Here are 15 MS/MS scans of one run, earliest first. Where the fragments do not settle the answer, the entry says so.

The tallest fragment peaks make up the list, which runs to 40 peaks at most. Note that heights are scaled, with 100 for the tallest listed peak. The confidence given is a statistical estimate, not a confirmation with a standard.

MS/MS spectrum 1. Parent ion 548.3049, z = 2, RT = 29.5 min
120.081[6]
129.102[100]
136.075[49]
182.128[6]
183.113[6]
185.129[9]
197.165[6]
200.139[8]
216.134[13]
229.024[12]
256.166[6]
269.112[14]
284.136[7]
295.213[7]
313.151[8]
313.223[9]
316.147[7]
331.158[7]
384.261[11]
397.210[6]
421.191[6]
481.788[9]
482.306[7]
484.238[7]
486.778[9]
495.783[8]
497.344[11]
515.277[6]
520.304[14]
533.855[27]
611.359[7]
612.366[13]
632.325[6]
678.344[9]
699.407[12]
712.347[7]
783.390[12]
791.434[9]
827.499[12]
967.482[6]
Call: KAIAIDSKYS
How sure: very high
Explained peaks: immonium Y = 136.075; b2-H2O+ = 182.128; b2-NH3+ = 183.113; int. AI = 185.129; b2+ = 200.139; int. SK = 216.134; int. AIA = 256.166; y2+ = 269.112; b3-H2O+ = 295.213; int. DSK-H2O = 313.151; b3+ = 313.223; int. IDS = 316.147; int. DSK = 331.158; b4+ = 384.261; y3+ = 397.210; y4+ = 484.238; b9-H2O++ = 486.778; b9++ = 495.783; b5+ = 497.344; b6+ = 612.366; b7+ = 699.407; y6+ = 712.347; y7+ = 783.390; b8+ = 827.499

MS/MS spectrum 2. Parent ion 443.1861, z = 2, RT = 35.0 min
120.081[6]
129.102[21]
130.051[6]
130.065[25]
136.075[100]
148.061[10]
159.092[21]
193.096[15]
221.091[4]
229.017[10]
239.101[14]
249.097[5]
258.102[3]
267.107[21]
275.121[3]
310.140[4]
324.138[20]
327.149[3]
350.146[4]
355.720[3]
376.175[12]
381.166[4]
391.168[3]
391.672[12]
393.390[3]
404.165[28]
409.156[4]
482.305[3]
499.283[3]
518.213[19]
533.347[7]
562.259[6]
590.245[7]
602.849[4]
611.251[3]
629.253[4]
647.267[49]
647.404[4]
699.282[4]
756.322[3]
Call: [Acetyl]-SHHWGYG
How sure: very high
Explained peaks: b1+ = 130.051; immonium Y = 136.075; immonium W = 159.092; y2-H2O+ = 221.091; y2+ = 239.101; b2-H2O+ = 249.097; b2+ = 267.107; y5++ = 310.140; b5++ = 324.138; a3+ = 376.175; int. HWG = 381.166; b3+ = 404.165; b4+ = 590.245; b5-H2O+ = 629.253; b5+ = 647.267; y6+ = 756.322

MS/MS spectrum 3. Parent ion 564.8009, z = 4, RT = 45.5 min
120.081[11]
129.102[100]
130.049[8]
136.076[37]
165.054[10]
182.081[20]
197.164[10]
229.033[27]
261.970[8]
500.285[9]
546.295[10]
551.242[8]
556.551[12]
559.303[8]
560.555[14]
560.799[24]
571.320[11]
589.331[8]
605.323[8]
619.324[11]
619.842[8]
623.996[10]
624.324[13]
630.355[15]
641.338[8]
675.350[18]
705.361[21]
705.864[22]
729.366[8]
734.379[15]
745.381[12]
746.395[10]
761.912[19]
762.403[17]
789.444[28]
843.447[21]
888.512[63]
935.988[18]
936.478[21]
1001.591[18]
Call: KGSIGQYIQDRSVGHSRIPSA
How sure: high
Explained peaks: immonium Y = 136.076; precursor-NH3++++ = 560.555; b6+ = 571.320; y16+++ = 605.323; b17+++ = 623.996; y17+++ = 624.324; y6+ = 630.355; y12++ = 641.338; y13++ = 705.361; y13++ M+1 = 705.864; b7+ = 734.379; b14++ = 745.381; y14++ = 761.912; y15++ = 843.447; y17++ = 935.988

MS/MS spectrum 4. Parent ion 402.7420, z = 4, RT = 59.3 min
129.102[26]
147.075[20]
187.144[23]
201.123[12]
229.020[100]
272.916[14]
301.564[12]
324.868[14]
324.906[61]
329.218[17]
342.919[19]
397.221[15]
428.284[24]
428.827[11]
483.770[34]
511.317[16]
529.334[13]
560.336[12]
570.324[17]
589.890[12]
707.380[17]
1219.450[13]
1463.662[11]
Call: KSIVTLDGGKLVHLQ
How sure: high
Explained peaks: y1+ = 147.075; b3+ = 329.218; y3+ = 397.221; b4+ = 428.284; y9++ = 483.770; b5-H2O+ = 511.317; b5+ = 529.334

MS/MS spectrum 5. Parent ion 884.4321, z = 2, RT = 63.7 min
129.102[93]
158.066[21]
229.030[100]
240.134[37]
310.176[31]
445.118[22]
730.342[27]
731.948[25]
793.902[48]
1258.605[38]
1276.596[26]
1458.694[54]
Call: KEDIERMVQEAEKY
How sure: low
Explained peaks: b2-H2O+ = 240.134; y2+ = 310.176; b13++ = 793.902; b10+ = 1258.605; b12+ = 1458.694

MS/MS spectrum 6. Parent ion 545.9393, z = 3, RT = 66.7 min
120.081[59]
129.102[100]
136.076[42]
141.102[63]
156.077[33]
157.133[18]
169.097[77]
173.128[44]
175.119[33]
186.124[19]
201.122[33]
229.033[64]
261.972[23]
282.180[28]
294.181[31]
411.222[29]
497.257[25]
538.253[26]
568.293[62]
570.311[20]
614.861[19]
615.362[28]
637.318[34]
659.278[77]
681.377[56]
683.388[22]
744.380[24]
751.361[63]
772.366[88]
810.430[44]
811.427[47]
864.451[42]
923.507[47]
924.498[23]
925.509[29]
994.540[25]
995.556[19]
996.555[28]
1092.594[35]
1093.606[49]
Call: KDC[Carbamidomethyl]PTGILNVDEFK
How sure: very high
Explained peaks: immonium F = 120.081; y1-H2O+ = 129.102; y2+ = 294.181; y4+ = 538.253; y10++ = 568.293; y5+ = 637.318; b6+ = 659.278; y6+ = 751.361; b7+ = 772.366; y7+ = 864.451
Probable second peptide in the scan: KKISSIQSIVPALEIANAHR [z=4] - y1+ = 175.119; y4+ = 497.257; y6+ = 681.377; y8+ = 923.507; y9+ = 994.540

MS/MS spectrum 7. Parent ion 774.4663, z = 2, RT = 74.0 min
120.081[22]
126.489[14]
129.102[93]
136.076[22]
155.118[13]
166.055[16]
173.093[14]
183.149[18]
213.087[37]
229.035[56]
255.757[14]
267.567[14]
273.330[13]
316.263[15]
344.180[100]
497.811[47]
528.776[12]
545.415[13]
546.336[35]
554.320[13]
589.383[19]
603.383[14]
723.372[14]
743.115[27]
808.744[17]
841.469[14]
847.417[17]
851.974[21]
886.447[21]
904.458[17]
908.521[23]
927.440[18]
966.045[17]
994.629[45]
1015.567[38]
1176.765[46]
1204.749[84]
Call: KQLRLINQPLPDL
How sure: high
Explained peaks: y3+ = 344.180; b8++ = 497.811; b9++ = 546.336; y5+ = 554.320; b10+ = 1204.749

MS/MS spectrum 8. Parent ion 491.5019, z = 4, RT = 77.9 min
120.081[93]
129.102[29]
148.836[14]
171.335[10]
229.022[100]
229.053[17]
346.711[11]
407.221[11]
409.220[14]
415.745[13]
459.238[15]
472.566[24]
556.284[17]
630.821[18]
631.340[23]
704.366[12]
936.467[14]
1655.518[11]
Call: KC[Carbamidomethyl]LGPFDEWESRLRVA
How sure: high
Explained peaks: immonium F = 120.081; y7++ = 415.745; b4+ = 459.238; b5+ = 556.284; y10++ = 630.821

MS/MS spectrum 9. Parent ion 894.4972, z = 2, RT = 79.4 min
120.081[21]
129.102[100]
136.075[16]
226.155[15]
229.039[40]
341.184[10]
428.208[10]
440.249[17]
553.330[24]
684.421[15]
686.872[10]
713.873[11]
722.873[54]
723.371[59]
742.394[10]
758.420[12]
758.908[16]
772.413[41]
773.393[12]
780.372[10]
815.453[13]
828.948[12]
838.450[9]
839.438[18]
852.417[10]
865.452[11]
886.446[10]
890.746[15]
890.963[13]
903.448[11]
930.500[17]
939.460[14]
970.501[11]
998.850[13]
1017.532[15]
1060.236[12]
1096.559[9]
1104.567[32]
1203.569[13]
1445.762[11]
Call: KLTGSLSGWSSPKDVIL
How sure: high
Explained peaks: int. PKDV = 440.249; int. PKDVI = 553.330; y6+ = 684.421; b14-H2O++ = 713.873; b14++ = 722.873; y14++ = 723.371; b15++ = 772.413; b16++ = 828.948; b9+ = 930.500; b10+ = 1017.532; b11+ = 1104.567; y14+ = 1445.762

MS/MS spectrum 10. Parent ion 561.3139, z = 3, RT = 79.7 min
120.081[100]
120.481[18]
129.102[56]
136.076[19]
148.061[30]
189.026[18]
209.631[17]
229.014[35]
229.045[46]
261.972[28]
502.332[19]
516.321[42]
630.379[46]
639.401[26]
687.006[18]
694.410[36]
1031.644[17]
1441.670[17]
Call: KGAPRLPPTLLDQFE
How sure: high
Explained peaks: b3-H2O++ = 120.081; y1+ = 148.061; b10++ = 516.321; b12++ = 630.379; b13++ = 694.410; b10+ = 1031.644

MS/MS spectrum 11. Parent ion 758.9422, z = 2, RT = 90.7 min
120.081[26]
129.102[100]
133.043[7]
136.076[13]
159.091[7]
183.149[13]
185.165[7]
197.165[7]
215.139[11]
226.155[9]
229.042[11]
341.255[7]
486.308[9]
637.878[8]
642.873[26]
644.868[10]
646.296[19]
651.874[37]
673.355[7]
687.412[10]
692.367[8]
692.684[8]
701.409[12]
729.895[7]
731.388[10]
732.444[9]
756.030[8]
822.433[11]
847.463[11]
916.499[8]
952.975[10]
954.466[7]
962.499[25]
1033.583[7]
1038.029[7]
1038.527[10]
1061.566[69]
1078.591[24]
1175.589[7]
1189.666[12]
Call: KPFIFVDDVKLVP
How sure: very high
Explained peaks: immonium F = 120.081; y2+ = 215.139; b2+ = 226.155; int. VKL = 341.255; b4+ = 486.308; b11-H2O++ = 642.873; b11++ = 651.874; b12++ = 701.409; b6+ = 732.444; b7+ = 847.463; b8+ = 962.499; b9+ = 1061.566; b10+ = 1189.666

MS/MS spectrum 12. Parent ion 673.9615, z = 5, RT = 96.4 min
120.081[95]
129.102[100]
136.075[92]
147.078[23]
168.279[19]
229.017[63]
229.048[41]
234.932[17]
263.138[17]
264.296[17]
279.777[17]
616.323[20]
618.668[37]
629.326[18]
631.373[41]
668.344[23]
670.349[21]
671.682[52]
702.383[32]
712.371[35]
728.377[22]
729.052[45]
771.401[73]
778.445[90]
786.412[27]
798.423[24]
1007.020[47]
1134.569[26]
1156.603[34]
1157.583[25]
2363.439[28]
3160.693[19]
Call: KKMGDHLTNLHRLGGPEAGLGEYLFERLTL
How sure: low
Explained peaks: immonium F = 120.081; b2++ = 129.102; immonium Y = 136.075; b11-H2O++ = 629.326; y5+ = 631.373; precursor-H2O^5 = 670.349; b19+++ = 671.682; b21+++ = 728.377; b22+++ = 771.401; y6+ = 778.445; b19++ = 1007.020; b22++ = 1156.603

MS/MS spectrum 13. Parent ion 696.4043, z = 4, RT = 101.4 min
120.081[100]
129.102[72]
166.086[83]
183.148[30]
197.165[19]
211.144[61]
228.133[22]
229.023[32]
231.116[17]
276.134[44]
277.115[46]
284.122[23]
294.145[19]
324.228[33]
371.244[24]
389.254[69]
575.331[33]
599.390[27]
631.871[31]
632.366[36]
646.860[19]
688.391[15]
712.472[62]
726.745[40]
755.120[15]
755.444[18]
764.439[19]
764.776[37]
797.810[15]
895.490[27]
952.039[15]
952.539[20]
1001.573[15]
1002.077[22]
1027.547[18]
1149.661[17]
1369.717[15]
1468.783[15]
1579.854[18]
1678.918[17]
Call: KFIPLIPIPERTTKPYPADIVVQF
How sure: high
Explained peaks: immonium F = 120.081; y1+ = 166.086; int. IP-CO = 183.148; int. IP = 211.144; int. VQ = 228.133; y2-H2O+ = 276.134; y2-NH3+ = 277.115; int. PAD = 284.122; y2+ = 294.145; int. IPL = 324.228; b3-H2O+ = 371.244; b3+ = 389.254; b5+ = 599.390; b16+++ = 632.366; b6+ = 712.472; b19+++ = 726.745; b20+++ = 764.439; b20+++ M+1 = 764.776; y18-NH3++ = 1027.547

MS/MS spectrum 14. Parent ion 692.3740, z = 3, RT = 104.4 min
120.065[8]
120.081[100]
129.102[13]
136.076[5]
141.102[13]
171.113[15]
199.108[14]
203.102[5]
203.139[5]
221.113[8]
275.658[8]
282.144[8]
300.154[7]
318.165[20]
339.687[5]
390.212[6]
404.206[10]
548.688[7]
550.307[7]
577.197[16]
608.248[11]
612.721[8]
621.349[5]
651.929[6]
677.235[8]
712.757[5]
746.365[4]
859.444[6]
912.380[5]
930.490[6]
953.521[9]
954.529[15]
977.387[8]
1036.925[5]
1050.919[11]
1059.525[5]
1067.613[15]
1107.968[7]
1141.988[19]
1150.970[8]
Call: KGSRLEGPSGPAFLAFAWAL
How sure: low
Explained peaks: immonium F = 120.081; y2+ = 203.139; int. LEG-H2O = 282.144; int. LEG = 300.154

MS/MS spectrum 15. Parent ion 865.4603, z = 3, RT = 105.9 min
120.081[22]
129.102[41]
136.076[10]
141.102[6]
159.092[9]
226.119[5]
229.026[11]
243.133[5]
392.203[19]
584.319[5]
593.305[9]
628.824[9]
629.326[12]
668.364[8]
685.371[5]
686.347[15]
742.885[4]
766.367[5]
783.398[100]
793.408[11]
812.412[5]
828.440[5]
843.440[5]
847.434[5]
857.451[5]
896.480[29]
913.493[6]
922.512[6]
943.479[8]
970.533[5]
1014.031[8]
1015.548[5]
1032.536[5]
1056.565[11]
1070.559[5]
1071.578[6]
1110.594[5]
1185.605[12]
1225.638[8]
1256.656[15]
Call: KEGNASGVSLLEALDTILPPTRPTD
How sure: high
Explained peaks: int. LE = 243.133; y7++ = 392.203; b12++ = 593.305; b13++ = 628.824; b13++ M+1 = 629.326; b14++ = 685.371; y6+ = 686.347; b15++ = 742.885; y7-NH3+ = 766.367; y7+ = 783.398; b16++ = 793.408; y8+ = 896.480; b10+ = 943.479; b11+ = 1056.565; y10+ = 1110.594; b12+ = 1185.605; y11+ = 1225.638; b13+ = 1256.656

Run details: The origin of the sample is Homo sapiens. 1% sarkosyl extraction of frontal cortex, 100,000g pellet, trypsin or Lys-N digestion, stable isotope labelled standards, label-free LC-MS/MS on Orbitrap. Proteins were subjected to digestion with Lys-N. Spectra were recorded on Orbitrap Eclipse using HCD fragmentation.